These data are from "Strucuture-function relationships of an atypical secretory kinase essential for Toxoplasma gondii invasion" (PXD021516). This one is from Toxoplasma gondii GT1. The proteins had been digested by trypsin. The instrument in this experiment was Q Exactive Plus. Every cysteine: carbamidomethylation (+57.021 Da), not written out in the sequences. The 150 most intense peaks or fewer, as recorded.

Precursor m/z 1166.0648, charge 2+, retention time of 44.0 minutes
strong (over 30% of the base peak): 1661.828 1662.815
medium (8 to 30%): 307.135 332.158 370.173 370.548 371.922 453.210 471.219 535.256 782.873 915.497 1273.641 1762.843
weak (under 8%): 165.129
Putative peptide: AQPSNATPGFSATGEPLGIGEMAK - probable
Modifications: none
Formula: C100H159N27O35S
Calculated mass: 2330.1213 Da
Share of listed intensity explained: 64%
Species: Toxoplasma gondii
Observed mass: 2330.115 Da
Order not shown by the fragments: A1-A6, G9-S11, A12-E15, P16-I19, G20-K24
Interpreted peaks: 332.16 [y3-NH3]; 370.17 [PSNA internal]; 471.22 [PSNAT internal]; 535.26 [y5]; 782.87 [y16²⁺]; 915.50 [y9]; 1273.64 [y13]; 1661.83 [y17]; 1762.84 [y18]